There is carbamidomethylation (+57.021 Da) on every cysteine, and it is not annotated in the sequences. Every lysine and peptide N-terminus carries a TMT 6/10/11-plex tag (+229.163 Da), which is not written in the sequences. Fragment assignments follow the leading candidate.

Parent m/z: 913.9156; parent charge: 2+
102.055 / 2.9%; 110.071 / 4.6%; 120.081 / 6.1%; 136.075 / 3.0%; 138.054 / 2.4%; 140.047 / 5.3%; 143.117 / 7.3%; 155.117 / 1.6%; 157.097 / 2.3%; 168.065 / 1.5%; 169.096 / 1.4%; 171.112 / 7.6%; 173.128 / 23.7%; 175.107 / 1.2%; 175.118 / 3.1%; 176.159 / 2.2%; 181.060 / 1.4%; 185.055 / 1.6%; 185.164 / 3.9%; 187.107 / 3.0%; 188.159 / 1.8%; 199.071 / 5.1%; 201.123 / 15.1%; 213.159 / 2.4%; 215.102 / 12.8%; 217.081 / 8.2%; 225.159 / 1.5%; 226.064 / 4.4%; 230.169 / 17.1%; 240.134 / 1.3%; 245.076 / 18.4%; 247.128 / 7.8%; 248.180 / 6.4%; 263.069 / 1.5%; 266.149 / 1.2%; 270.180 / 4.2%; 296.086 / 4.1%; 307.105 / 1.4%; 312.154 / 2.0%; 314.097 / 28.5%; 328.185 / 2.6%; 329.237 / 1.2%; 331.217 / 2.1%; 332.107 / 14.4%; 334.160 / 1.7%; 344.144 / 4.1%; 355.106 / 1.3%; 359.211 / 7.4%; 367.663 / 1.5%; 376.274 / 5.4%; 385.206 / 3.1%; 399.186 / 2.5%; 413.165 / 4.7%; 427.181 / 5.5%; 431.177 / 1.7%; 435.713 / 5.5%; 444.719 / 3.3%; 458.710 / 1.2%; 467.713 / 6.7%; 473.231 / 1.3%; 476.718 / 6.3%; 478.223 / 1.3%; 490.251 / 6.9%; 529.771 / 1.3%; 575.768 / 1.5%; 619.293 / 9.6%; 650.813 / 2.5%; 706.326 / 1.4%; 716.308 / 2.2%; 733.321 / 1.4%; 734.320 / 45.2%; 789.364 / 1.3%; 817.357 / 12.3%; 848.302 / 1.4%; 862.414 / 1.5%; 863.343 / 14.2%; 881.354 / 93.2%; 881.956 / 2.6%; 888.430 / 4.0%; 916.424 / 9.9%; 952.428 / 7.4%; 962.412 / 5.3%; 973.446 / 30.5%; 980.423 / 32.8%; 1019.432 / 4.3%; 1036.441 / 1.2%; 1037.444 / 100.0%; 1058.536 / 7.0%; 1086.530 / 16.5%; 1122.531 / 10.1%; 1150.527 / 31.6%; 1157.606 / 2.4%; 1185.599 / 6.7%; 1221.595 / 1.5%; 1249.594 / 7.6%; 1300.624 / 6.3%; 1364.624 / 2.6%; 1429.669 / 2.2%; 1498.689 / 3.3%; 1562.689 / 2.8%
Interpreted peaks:
102.06 imm E
143.12 int GL-CO
157.10 int VG
171.11 int GL
173.13 int SI-CO
185.16 int LV-CO
187.11 int VD-CO
199.07 int ES-H2O
201.12 int SI
213.16 int LV
215.10 int VD
217.08 int ES
230.17 tag ion
245.08 int ED
247.13 y2
263.07 int DM(ox)
270.18 int VGL
314.10 int DES-H2O
328.19 int LVD
331.22 a1
332.11 int DES
334.16 y3
344.14 int VDE
359.21 b1
385.21 int GLVD
431.18 int VDES
490.25 b2
619.29 b3
706.33 a4
716.31 b4-H2O
734.32 b4
817.36 b5-CH4SO
863.34 b5-H2O
881.35 b5
916.42 b6-CH4SO
952.43 a6
962.41 b6-H2O
973.45 b7-CH4SO
980.42 b6
1019.43 b7-H2O
1037.44 b7
1086.53 b8-CH4SO
1122.53 a8
1150.53 b8
1185.60 b9-CH4SO
1221.60 a9
1249.59 b9
1300.62 b10-CH4SO
1364.62 b10
1429.67 b11-CH4SO
1562.69 b12-H2O
Matches:
- EMEDM(ox)VGLVDESID | high, 99%
Elemental formula: C72[13C]4H124N15[15N]O31S2
Precursor error: +0.1 ppm
Bond coverage: 12 of 13
Protein's organism: Nematostella vectensis
Observed mass: 1825.817 Da

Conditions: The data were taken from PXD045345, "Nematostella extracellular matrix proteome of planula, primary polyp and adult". The analysed material came from Nematostella vectensis. Recorded for this sample: material: decellularized mesoglea (extracellular matrix). Proteins were digested with trypsin. Spectra were acquired on Q Exactive.